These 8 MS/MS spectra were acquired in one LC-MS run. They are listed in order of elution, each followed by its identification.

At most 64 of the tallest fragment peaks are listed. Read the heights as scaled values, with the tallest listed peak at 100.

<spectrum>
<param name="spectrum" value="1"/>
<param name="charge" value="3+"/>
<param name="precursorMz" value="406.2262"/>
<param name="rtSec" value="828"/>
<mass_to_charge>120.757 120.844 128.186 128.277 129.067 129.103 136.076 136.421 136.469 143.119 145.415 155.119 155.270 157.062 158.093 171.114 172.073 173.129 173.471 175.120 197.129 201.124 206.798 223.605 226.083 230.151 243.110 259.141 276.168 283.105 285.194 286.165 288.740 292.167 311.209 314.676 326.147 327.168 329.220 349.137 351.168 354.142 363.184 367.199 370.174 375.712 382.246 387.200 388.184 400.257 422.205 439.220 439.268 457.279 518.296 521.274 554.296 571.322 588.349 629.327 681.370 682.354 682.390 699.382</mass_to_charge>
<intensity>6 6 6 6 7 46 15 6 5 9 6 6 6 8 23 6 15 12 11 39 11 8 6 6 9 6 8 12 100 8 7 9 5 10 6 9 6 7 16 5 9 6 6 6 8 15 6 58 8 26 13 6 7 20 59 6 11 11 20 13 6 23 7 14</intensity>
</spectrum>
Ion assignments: y1 = 175.120, y2 = 276.168, y4 = 518.296, b2 = 230.151, b3 = 329.220, b4 = 400.257, b5 = 457.279, b6 = 571.322, b6(2+) = 286.165, b7 = 699.382, y1-17 = 158.093, y2-17 = 259.141, y3-18 = 387.200, y3-17 = 388.184, y5-17 = 629.327, y5-18(2+) = 314.676, b3-18 = 311.209, b4-18 = 382.246, b5-18 = 439.268, b6-17 = 554.296, b7-18 = 681.370, b7-17 = 682.354, int(AG) = 129.067, int(VA-28) = 143.119, int(VA) = 171.114, int(GN) = 172.073, int(TV-28) = 173.129, int(TV) = 201.124, int(NQ) = 243.110
Best candidate: KTVAGNQIETR
ID confidence: 99%
Alternative assignments: -
Cleavages seen: 8 of 10; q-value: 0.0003; Protein's organism: Kuenenia stuttgartiensis

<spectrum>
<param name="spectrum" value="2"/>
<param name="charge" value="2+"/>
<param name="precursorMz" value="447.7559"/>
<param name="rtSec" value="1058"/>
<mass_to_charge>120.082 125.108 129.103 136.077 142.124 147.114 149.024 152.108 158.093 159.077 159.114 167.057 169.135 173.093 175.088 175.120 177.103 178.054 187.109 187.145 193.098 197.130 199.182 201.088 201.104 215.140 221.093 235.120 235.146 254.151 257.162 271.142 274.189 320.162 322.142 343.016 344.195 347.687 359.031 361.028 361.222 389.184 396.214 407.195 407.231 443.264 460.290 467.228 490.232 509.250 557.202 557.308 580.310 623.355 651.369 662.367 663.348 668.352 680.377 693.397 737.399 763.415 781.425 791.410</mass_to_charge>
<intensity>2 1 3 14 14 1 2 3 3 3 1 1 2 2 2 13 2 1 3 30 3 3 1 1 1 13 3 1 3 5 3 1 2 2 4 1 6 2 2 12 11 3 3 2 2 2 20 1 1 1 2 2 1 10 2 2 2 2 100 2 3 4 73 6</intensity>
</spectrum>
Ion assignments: y1 = 175.120, y2 = 274.189, y3 = 361.222, y4 = 460.290, y5 = 623.355, y6 = 680.377, y7 = 781.425, b2 = 215.140, y1-17 = 158.093, y2-17 = 257.162, y3-17 = 344.195, y4-17 = 443.264, y6-18 = 662.367, y6-17 = 663.348, y7-18 = 763.415, b2-18 = 197.130, b3-18 = 254.151, a2 = 187.145, int(TG) = 159.077, int(VS-28) = 159.114, int(VS) = 187.109, int(GY-28) = 193.098, int(GY) = 221.093, int(GYV) = 320.162, int(TGY) = 322.142, int(GYVS) = 407.195, Imm-Y = 136.077
Best candidate: ITGYVSVR
ID confidence: 99%
Alternative assignments: -
Cleavages seen: 7 of 7; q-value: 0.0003; Protein's organism: Kuenenia stuttgartiensis

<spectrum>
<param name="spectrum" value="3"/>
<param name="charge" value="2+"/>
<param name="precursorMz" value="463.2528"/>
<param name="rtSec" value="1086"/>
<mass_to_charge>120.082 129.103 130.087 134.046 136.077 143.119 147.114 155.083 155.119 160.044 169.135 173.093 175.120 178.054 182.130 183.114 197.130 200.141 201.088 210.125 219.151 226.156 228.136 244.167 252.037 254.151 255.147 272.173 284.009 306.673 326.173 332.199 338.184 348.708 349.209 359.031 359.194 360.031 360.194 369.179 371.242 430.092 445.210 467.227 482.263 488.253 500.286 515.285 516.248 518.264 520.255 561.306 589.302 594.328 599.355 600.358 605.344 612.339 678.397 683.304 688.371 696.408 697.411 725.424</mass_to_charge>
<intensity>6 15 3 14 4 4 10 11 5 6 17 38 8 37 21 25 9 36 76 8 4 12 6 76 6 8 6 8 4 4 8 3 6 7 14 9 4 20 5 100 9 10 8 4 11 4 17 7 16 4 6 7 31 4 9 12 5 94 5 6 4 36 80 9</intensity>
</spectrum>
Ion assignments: y1 = 147.114, y2 = 244.167, y3 = 359.194, y5 = 515.285, y6 = 612.339, y6(2+) = 306.673, y7 = 725.424, b2 = 201.088, y1-18 = 129.103, y1-17 = 130.087, y2-18 = 226.156, y6-18 = 594.328, a2 = 173.093, int(PGV) = 254.151, int(PGVD) = 369.179
Best candidate: AEIPGVDPK
ID confidence: 99%
Alternative assignments: -
Cleavages seen: 6 of 8; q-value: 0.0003; Protein's organism: Kuenenia stuttgartiensis

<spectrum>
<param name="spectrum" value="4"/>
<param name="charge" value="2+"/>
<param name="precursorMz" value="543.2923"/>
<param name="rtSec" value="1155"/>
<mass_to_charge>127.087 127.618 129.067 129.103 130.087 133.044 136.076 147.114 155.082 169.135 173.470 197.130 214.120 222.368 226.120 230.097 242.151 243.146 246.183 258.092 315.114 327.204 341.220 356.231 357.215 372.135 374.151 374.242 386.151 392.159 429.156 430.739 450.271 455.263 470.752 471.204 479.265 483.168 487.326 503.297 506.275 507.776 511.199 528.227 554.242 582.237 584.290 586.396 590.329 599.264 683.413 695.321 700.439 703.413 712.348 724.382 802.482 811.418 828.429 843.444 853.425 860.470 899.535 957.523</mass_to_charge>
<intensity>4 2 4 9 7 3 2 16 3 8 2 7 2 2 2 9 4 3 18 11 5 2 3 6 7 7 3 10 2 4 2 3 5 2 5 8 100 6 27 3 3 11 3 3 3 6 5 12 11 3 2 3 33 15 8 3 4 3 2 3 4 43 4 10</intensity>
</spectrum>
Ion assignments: y1 = 147.114, y2 = 246.183, y3 = 374.242, y4 = 487.326, y5 = 586.396, y6 = 700.439, y7 = 860.470, y7(2+) = 430.739, y8 = 957.523, y8(2+) = 479.265, y9(2+) = 507.776, b2 = 129.067, b3 = 226.120, b4 = 386.151, b6 = 599.264, b7 = 712.348, y1-18 = 129.103, y1-17 = 130.087, y3-18 = 356.231, y3-17 = 357.215, y6-17 = 683.413, y7-17 = 843.444, y8-17(2+) = 470.752, b5-17 = 483.168, b6-17 = 582.237, b7-17 = 695.321, int(GP-28) = 127.087, int(GP) = 155.082, int(NV) = 214.120, int(PC[+57.0215]-28) = 230.097, int(LQ) = 242.151, int(PC[+57.0215]) = 258.092, int(GPC[+57.0215]) = 315.114, int(NVL) = 327.204, int(VLQ) = 341.220, int(PC[+57.0215]N) = 372.135, int(C[+57.0215]NV) = 374.151, int(GPC[+57.0215]N) = 429.156, int(NVLQ) = 455.263, int(PC[+57.0215]NV) = 471.204, int(PC[+57.0215]NVL) = 584.290, Imm-C(cam) = 133.044
Best candidate: AGPC[+57.0215]NVLQVK
ID confidence: 99%
Alternative assignments: -
Cleavages seen: 9 of 9; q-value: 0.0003; Protein's organism: Kuenenia stuttgartiensis

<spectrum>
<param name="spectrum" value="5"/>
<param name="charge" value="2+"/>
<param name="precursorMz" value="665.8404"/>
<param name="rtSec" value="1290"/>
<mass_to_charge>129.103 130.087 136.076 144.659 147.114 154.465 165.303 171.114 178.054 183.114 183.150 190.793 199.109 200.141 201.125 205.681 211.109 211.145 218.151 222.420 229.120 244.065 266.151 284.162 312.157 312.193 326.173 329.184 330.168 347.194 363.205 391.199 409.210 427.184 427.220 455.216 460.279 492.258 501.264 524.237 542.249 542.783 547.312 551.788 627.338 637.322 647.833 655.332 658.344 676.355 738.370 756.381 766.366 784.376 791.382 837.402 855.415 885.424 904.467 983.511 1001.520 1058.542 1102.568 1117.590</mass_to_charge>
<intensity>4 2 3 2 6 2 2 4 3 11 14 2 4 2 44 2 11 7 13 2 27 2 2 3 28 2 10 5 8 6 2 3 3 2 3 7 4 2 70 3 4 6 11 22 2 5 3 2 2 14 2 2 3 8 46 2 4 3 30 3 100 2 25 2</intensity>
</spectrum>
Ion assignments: y1 = 147.114, y2 = 218.151, y3 = 347.194, y4 = 460.279, y5 = 547.312, y6 = 676.355, y7 = 791.382, y8 = 904.467, y9 = 1001.520, y9(2+) = 501.264, y10 = 1102.568, y10(2+) = 551.788, b2 = 229.120, b3 = 330.168, b4 = 427.220, b6 = 655.332, b7 = 784.376, y1-18 = 129.103, y1-17 = 130.087, y2-18 = 200.141, y3-18 = 329.184, y6-18 = 658.344, y9-18 = 983.511, y9-18(2+) = 492.258, y10-18(2+) = 542.783, b2-18 = 211.109, b3-18 = 312.157, b4-18 = 409.210, b6-18 = 637.322, b7-18 = 766.366, a2 = 201.125, a6 = 627.338, a7 = 756.381, int(TP-28) = 171.114, int(PL-28) = 183.150, int(TP) = 199.109, int(PL) = 211.145, int(TPL) = 312.193, int(PLD) = 326.173, int(PLDE) = 455.216, int(PLDES) = 542.249
Best candidate: EVTPLDESIEAK
ID confidence: 99%
Alternative assignments: -
Cleavages seen: 10 of 11; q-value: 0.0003; Protein's organism: Kuenenia stuttgartiensis

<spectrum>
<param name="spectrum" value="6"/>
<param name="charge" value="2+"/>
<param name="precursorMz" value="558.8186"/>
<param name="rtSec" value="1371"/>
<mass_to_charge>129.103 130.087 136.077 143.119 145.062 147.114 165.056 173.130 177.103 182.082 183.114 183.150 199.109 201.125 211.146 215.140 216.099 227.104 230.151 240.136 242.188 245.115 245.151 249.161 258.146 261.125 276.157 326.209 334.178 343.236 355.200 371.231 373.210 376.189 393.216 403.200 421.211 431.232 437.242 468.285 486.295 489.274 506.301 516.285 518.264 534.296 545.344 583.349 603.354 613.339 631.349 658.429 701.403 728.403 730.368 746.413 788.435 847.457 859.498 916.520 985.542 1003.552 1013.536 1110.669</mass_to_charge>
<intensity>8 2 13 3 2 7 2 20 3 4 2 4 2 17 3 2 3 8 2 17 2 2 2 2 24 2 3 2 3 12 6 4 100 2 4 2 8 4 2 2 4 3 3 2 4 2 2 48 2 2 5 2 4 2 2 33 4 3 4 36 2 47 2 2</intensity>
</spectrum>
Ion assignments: y1 = 147.114, y2 = 276.157, y3 = 373.210, y4 = 486.295, y5 = 583.349, y6 = 746.413, y7 = 859.498, y8 = 916.520, y9 = 1003.552, b2 = 201.125, b3 = 258.146, b4 = 371.231, b5 = 534.296, b6 = 631.349, y1-18 = 129.103, y1-17 = 130.087, y3-18 = 355.200, y4-18 = 468.285, y6-18 = 728.403, y9-18 = 985.542, b2-18 = 183.114, b3-18 = 240.136, b5-18 = 516.285, b6-18 = 613.339, a2 = 173.130, a3 = 230.151, a4 = 343.236, a5 = 506.301, a6 = 603.354, int(SG) = 145.062, int(PI-28) = 183.150, int(PE-28) = 199.109, int(PI) = 211.146, int(PE) = 227.104, int(YP) = 261.125, int(GLY) = 334.178, int(SGLY) = 421.211, int(GLYP) = 431.232, int(PIPE) = 437.242, Imm-Y = 136.077
Best candidate: ISGLYPIPEK
ID confidence: 99%
Alternative assignments: -
Cleavages seen: 9 of 9; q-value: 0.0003; Protein's organism: Kuenenia stuttgartiensis

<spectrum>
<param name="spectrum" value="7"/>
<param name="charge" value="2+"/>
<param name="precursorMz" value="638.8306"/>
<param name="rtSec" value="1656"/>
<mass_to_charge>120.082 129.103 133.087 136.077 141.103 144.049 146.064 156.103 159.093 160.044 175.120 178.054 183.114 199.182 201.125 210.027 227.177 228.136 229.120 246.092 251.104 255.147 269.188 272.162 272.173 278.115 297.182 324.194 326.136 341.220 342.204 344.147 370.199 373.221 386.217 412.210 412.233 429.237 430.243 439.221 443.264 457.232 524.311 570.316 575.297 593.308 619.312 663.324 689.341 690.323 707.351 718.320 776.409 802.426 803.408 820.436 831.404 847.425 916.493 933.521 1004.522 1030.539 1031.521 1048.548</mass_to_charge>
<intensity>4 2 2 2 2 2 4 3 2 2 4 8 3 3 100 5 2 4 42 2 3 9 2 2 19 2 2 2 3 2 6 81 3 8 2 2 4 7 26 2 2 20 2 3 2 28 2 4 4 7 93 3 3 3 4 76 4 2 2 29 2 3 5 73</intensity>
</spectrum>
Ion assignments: y1 = 175.120, y2 = 272.173, y3 = 373.221, y4 = 430.243, y5 = 593.308, y6 = 707.351, y7 = 820.436, y8 = 933.521, y9 = 1048.548, b2 = 229.120, b3 = 344.147, b4 = 457.232, b5 = 570.316, b7 = 847.425, y2-17 = 255.147, y4-18 = 412.233, y5-18 = 575.297, y6-18 = 689.341, y6-17 = 690.323, y7-18 = 802.426, y7-17 = 803.408, y8-17 = 916.493, y9-18 = 1030.539, y9-17 = 1031.521, b3-18 = 326.136, b4-18 = 439.221, a2 = 201.125, a4 = 429.237, int(LL-28) = 199.182, int(LL) = 227.177, int(LN) = 228.136, int(NY) = 278.115, int(LLN) = 341.220, int(IDL) = 342.204, Imm-Y = 136.077
Best candidate: DIDLLNYGTPR
ID confidence: 99%
Alternative assignments: -
Cleavages seen: 9 of 10; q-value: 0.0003; Protein's organism: Kuenenia stuttgartiensis

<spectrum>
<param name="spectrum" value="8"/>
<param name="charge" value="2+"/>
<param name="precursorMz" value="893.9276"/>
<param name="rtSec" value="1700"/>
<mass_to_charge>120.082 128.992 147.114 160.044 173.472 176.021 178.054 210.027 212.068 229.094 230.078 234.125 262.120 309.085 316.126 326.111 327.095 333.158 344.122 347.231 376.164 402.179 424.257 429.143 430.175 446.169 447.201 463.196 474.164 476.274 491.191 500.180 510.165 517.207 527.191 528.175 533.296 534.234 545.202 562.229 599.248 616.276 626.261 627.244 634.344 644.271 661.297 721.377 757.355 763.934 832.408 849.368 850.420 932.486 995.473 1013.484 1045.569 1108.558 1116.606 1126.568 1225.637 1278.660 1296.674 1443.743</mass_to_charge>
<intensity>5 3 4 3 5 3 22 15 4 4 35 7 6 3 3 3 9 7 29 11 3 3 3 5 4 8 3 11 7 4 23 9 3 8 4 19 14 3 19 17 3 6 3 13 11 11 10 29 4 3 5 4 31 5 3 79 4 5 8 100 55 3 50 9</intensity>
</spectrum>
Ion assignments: y1 = 147.114, y3 = 347.231, y4 = 476.274, y5 = 533.296, y6 = 634.344, y7 = 721.377, y8 = 850.420, y9 = 1013.484, y10 = 1126.568, y11 = 1225.637, y12 = 1296.674, y13 = 1443.743, b2 = 230.078, b3 = 344.122, b4 = 491.191, b5 = 562.229, b6 = 661.297, y8-18 = 832.408, y9-18 = 995.473, y10-18 = 1108.558, y12-18 = 1278.660, b2-18 = 212.068, b3-18 = 326.111, b3-17 = 327.095, b4-17 = 474.164, b5-17 = 545.202, b6-17 = 644.271, b7-17 = 757.355, a3 = 316.126, a4 = 463.196, a5 = 534.234, int(NN) = 229.094, int(NF-28) = 234.125, int(NF) = 262.120, int(NFA) = 333.158, int(NNF) = 376.164, int(NNFA) = 447.201, Imm-F = 120.082
Best candidate: DNNFAVLYESTGESIK
ID confidence: 98%
Alternative assignments: -
Cleavages seen: 13 of 15; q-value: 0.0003; Protein's organism: Kuenenia stuttgartiensis

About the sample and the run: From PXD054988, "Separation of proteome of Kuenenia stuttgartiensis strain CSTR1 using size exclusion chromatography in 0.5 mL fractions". The biological source of the sample is Candidatus Kuenenia stuttgartensis. Conditions of this sample: run type: fraction series; strain: CSTR1; material: cell extract; extract: size exclusion fraction F3 (0.5 mL); fraction: F3. Protein cleavage by trypsin. For these measurements the instrument was Orbitrap Fusion and fragmentation was done by HCD.